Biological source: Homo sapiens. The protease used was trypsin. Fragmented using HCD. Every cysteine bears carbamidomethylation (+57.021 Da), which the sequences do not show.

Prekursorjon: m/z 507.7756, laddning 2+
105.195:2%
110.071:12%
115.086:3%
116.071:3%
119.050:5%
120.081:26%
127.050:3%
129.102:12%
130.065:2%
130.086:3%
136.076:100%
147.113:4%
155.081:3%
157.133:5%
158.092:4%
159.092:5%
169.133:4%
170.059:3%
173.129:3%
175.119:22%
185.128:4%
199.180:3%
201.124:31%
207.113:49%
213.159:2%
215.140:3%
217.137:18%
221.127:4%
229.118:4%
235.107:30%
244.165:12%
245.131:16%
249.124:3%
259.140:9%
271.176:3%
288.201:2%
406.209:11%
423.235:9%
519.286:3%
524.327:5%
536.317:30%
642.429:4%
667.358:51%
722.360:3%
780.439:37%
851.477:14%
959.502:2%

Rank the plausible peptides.
YAIMLFTR (near certain)

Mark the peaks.
120.081 (immonium F), 136.076 (immonium Y), 157.133 (int(AI-CO)), 158.092 (y1-NH3), 175.119 (y1), 185.128 (int(AI)), 207.113 (a2), 217.137 (int(IM-CO)), 221.127 (int(FT-CO)), 235.107 (b2), 245.131 (int(IM)), 249.124 (int(FT)), 259.140 (y2-NH3), 406.209 (y3-NH3), 423.235 (y3), 519.286 (y4-NH3), 536.317 (y4), 667.358 (y5), 780.439 (y6), 851.477 (y7)

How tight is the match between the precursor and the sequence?
The theoretical value, m/z 507.7757, yields a relative error of -0.2 ppm.

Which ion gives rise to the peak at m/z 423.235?
The m/z 423.235 peak is y3, meaning the last 3 residues (FTR), charge 1+.

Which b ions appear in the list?
b2.